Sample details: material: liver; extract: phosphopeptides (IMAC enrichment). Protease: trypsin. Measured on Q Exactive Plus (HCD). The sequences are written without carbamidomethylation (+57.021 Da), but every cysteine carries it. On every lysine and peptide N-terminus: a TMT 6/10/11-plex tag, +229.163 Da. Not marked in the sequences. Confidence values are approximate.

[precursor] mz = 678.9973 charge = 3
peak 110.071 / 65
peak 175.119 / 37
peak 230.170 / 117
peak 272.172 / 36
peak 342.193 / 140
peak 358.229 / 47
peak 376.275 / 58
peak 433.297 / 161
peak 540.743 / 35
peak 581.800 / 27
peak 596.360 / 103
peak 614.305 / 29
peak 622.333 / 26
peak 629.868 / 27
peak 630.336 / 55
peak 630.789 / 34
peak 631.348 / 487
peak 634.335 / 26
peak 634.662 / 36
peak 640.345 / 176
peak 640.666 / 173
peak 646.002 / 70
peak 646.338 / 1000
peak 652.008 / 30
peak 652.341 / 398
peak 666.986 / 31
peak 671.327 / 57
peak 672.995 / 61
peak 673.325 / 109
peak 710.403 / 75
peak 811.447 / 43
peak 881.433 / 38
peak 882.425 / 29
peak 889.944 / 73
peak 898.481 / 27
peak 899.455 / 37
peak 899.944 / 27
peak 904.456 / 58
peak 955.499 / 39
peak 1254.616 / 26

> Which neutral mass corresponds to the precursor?
2033.970 Da, from (m/z − 1.00728) × 3.

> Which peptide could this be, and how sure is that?
GNRGS(ph)GGGQGSTNYGK, probability 99%

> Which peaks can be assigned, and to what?
  230.170 whole tag
  342.193 b5-98^2+
  376.275 y1
  433.297 y2
  540.743 b9^2+
  596.360 y3
  614.305 b12-98^2+
  646.338 parent-98^3+
  671.327 b13-98^2+
  672.995 parent-18^3+
  673.325 parent-17^3+
  710.403 y4
  811.447 y5
  898.481 y6
  955.499 y7
  1254.616 y11

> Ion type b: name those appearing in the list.
b9.

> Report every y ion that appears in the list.
y1, y2, y3, y4, y5, y6, y7 and y11.